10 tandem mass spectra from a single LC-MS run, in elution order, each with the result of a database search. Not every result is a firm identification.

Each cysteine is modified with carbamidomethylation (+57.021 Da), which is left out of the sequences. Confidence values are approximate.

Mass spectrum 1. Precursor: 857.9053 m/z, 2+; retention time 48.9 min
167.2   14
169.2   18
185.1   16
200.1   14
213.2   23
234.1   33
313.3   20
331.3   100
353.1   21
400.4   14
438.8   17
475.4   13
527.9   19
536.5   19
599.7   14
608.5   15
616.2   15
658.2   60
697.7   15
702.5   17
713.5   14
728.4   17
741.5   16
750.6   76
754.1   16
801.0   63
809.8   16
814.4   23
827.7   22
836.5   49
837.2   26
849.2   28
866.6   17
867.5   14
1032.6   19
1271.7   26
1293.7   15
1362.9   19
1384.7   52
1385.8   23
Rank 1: (+43.01)-ATHGGTCLNVGCIPSK
How sure: likely
Lower-ranked matches: none in contention
Fragment assignments:
234.1,y2
313.3,y3-H2O
331.3,y3
353.1,b3
527.9,b10++
728.4,b7
741.5,b14++ or y14-H2O++
750.6,y14++
801.0,y15++
849.2,prec-H2O++
1271.7,b12
1362.9,y13
1384.7,b13
1385.8,b13 13C

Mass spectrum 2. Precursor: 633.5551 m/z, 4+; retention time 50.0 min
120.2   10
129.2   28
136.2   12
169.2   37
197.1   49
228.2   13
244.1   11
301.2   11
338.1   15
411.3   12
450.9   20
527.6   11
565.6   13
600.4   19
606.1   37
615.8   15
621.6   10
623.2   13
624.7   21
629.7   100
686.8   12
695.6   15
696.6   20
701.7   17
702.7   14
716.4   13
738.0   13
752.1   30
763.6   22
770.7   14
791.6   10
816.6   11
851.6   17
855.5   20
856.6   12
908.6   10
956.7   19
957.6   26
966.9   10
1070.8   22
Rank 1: no reliable match

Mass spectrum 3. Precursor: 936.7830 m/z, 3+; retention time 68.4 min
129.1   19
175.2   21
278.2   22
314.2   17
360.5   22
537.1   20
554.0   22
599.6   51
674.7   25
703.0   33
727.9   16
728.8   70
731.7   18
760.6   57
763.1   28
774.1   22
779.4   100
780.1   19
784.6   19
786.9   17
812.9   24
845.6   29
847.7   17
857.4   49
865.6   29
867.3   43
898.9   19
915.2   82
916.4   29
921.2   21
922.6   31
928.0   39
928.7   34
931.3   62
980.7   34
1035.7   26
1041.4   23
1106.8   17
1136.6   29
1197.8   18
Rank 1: DMGWDDEKVNVN(+0.98)GGAIAIGHPIGASGAR
How sure: likely
Lower-ranked matches: none in contention
Fragment assignments:
175.2,y1
554.0,y12++
674.7,y15++
703.0,y16++ or b12++
728.8,y8
731.7,b13++
760.6,y17++
774.1,y24+++
847.7,y9-H2O
865.6,y9
867.3,y19++
898.9,y27+++
922.6,y10
980.7,y21++
1035.7,y11
1041.4,b20++
1106.8,y12

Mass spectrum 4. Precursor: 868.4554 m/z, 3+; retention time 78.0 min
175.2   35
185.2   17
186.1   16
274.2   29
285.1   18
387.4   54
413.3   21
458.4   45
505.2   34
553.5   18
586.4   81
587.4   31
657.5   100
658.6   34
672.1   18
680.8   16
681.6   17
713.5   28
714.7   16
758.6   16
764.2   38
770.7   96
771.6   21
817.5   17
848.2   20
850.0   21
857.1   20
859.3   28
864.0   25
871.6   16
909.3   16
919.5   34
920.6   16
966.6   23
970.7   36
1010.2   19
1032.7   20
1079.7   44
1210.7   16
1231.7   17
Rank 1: EVASKTN(+0.98)DIAGDGTTTATVLAQAIVR
How sure: toss-up
Lower-ranked matches: EVASKTN(+0.98)DLAGDGTTTATVLAQAIVR - toss-up
Leucine and isoleucine cannot be told apart here.
Fragment assignments for the first candidate:
175.2,y1
274.2,y2
387.4,y3
458.4,y4
586.4,y5
587.4,y5 13C
657.5,y6
658.6,y6 13C
672.1,b14-H2O++
680.8,b14++
713.5,b7-H2O
714.7,b7-H2O 13C
770.7,y7
771.6,y7 13C
817.5,b17++
970.7,y9

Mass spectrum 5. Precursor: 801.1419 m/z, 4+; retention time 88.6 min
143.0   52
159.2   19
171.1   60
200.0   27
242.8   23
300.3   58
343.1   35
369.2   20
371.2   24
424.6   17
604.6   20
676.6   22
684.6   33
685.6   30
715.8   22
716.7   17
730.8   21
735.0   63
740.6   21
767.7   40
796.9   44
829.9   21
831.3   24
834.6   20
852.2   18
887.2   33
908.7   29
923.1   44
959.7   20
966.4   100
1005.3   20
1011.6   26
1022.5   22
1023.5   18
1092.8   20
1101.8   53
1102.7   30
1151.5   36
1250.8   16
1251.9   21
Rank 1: VASSEEVAQVGTISAN(+0.98)GDKEIGEMIAHAMQK
How sure: likely
Lower-ranked matches: VASSEEVAQVGTISANGDKEIGEMIAHAMQ(+0.98)K - long shot
These differ only in where the modification sits.
Fragment assignments for the first candidate:
143.0,a2
171.1,b2
343.1,y6++
715.8,b15++ or y20+++
735.0,y21+++
767.7,y22+++
796.9,prec-H2O++++
887.2,y16++
966.4,y18++
1022.5,y19++
1101.8,y21++
1151.5,y22++
1250.8,y24++

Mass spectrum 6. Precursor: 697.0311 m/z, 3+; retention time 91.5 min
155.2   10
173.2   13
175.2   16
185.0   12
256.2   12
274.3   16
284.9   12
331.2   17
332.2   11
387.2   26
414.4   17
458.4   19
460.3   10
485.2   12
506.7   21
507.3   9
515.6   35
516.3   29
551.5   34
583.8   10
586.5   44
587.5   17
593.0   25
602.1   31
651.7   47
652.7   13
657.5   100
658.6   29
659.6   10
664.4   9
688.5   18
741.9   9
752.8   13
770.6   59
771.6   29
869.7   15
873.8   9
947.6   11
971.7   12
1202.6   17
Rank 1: TN(+0.98)DIAGDGTTTATVLAQAIVR
How sure: toss-up
Lower-ranked matches: TN(+0.98)DLAGDGTTTATVLAQAIVR - toss-up
Leucine and isoleucine cannot be told apart here.
Fragment assignments for the first candidate:
175.2,y1
256.2,y2-H2O
274.3,y2
387.2,y3
458.4,y4
516.3,b5
551.5,b12-H2O++
586.5,y5
587.5,y5 13C
602.1,b13-H2O++
651.7,b14-H2O++
657.5,y6
658.6,y6 13C
752.8,b16++
770.6,y7
771.6,y7 13C
869.7,y8
1202.6,b13-H2O

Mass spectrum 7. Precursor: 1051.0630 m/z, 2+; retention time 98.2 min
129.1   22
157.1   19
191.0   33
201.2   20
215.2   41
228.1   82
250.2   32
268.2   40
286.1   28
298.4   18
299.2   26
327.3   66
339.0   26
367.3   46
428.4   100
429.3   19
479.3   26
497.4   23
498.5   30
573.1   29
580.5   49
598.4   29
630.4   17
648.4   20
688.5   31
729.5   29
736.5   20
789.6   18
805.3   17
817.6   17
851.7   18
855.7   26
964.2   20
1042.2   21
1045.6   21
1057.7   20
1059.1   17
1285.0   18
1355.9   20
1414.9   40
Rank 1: (+43.01)-IAVTSTMGPGVKVEPSTVLTA
How sure: toss-up
Lower-ranked matches: none in contention
Fragment assignments:
129.1,a1
157.1,b1
191.0,y2
228.1,b2
299.2,a3
327.3,b3
428.4,b4
429.3,b4 13C
497.4,b5-H2O
598.4,b6-H2O
688.5,y7
729.5,b7-H2O
817.6,y8
964.2,y20-H2O++
1042.2,prec-H2O++
1057.7,b11

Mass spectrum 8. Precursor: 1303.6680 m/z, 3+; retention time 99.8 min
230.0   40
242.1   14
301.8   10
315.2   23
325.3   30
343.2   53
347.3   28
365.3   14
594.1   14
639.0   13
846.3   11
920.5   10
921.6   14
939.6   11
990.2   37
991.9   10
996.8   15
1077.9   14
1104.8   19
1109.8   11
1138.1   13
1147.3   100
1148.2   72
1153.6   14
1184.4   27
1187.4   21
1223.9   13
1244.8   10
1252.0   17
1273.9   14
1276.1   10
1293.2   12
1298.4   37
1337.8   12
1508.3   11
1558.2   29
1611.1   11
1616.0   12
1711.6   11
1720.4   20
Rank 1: (+43.01)-DALQPNLVQTLEGNPALIHGGPFANIAHGCNSVIATR
How sure: long shot
Lower-ranked matches: none in contention
Fragment assignments:
230.0,b2
315.2,a3
343.2,b3
347.3,y3
920.5,y8
921.6,y18++
990.2,y19++
1147.3,y33+++
1187.4,y23++
1298.4,y12
1508.3,y29++
1558.2,y30++

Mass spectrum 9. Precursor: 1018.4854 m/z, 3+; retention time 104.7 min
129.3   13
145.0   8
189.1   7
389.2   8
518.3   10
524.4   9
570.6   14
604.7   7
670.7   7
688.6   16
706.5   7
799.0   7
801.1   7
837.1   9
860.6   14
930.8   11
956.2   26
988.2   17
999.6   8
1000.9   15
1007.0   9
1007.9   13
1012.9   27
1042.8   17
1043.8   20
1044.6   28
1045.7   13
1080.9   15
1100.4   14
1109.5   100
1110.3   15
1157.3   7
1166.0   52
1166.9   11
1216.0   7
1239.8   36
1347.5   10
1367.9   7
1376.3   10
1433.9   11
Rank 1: STNGDTFLGGEDFDN(+0.98)RVVEYLTAEFKK
How sure: likely
Lower-ranked matches: none in contention
Fragment assignments:
189.1,b2
860.6,y22+++
930.8,y15++
956.2,y25+++
988.2,y16++
999.6,y8
1012.9,prec-H2O+++
1043.8,y17-H2O++
1080.9,y18++
1100.4,b20-H2O++ or y19-H2O++
1109.5,y19++ or b20++
1166.0,b21++ or y20++
1239.8,y21++
1347.5,y23++
1376.3,y24++

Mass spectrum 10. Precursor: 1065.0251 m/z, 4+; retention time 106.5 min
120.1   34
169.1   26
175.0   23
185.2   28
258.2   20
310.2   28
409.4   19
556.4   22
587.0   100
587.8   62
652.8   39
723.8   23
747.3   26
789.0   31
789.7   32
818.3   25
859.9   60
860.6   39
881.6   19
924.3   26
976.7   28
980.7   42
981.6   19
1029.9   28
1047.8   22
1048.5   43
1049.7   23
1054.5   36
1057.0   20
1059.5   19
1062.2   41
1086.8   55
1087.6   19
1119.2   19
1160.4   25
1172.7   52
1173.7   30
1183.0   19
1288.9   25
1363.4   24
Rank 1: VLPVPM(+15.99)MNIVNGGAHADNPIDFQEFMVMPVGATSLSDAVR selected as M+1
How sure: long shot
Lower-ranked matches: VLPVPMM(+15.99)NIVNGGAHADNPIDFQEFMVMPVGATSLSDAVR selected as M+1 - long shot; VLPVPMMNIVNGGAHADNPIDFQEFM(+15.99)VMPVGATSLSDAVR selected as M+1 - long shot; VLPVPMMNIVNGGAHADNPIDFQEFMVM(+15.99)PVGATSLSDAVR selected as M+1 - long shot
These differ only in where the modification sits.
Fragment assignments for the first candidate:
120.1,imm. F
175.0,y1
185.2,a2
310.2,b3
409.4,b4
587.0,y12++
747.3,y7
881.6,b8-NH3
924.3,b18++
976.7,y10
1086.8,b21++
1160.4,b22++
1172.7,y12
1173.7,y12 13C
1288.9,b24++

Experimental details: The sample originates from Methylorubrum extorquens PA1. Experimental condition: strain: PA1; material: bacterial cells. The peptides result from digestion with trypsin. Setup: Orbitrap Fusion, HCD. Low-resolution MS/MS; allow 0.5 m/z on fragment masses.